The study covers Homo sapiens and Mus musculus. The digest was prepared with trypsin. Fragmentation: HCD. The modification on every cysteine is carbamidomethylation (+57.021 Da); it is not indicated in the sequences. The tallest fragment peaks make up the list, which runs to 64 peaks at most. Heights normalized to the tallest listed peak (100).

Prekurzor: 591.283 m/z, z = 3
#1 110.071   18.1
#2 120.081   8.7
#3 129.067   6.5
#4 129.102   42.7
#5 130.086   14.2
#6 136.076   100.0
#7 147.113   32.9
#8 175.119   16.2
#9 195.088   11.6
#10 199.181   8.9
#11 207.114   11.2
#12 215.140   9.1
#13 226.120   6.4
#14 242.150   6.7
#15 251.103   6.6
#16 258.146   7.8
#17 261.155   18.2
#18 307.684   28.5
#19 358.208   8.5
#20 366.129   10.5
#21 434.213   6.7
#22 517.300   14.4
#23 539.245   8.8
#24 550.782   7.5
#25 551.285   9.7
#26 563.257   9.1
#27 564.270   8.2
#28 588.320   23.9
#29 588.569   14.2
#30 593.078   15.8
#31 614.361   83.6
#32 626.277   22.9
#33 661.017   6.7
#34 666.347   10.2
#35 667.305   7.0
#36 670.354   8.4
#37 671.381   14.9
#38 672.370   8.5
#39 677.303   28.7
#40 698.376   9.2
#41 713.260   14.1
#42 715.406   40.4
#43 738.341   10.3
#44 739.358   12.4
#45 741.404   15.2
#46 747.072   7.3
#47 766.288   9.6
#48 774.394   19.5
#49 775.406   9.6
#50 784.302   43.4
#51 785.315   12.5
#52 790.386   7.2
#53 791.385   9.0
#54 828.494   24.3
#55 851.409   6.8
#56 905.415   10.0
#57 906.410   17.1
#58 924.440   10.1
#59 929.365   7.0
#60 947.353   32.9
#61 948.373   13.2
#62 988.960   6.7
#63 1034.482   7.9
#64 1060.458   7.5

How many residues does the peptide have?
14 residues.

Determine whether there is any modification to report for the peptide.
Negative.

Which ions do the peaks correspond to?
y1 (147.113); y2 (261.155); y4 (539.245); y5 (626.277); y6 (739.358); b3 (434.213); b4 (563.257); b5 (677.303); b6 (790.386); b7 (905.415); y1-H2O (129.102); y1-NH3 (130.086); internal-SYD (366.129); imm. Y (136.076)

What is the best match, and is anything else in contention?
RNYENLDQLSYDNK
Reliability: 0.90